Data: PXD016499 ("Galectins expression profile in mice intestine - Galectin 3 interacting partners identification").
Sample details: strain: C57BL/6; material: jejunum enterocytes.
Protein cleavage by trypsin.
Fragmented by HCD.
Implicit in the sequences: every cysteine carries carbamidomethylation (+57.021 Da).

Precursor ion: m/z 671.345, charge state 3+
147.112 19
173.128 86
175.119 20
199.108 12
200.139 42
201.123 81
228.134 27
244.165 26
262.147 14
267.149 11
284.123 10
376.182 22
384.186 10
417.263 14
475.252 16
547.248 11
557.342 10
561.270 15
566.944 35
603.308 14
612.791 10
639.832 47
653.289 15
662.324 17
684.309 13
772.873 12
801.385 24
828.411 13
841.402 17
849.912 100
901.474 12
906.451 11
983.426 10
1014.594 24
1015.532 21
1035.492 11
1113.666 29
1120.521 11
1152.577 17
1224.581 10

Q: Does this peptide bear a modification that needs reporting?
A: None.

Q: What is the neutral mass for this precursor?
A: 2011.013 Da, the result of (m/z minus 1.00728) times 3.

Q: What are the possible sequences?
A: SIIPGSAAYHNGQIQVNDK
Estimated probability: 99%

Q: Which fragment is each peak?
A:
147.112	y1
173.128	a2
200.139	internal-QV-CO
201.123	b2
228.134	internal-QV
376.182	y3
384.186	internal-PGSAA
475.252	y4
547.248	internal-PGSAAY
566.944	y16 3+
603.308	y5
772.873	y14 2+
801.385	y15 2+
841.402	y16-NH3 2+
849.912	y16 2+
901.474	y8
906.451	y17 2+
1152.577	y10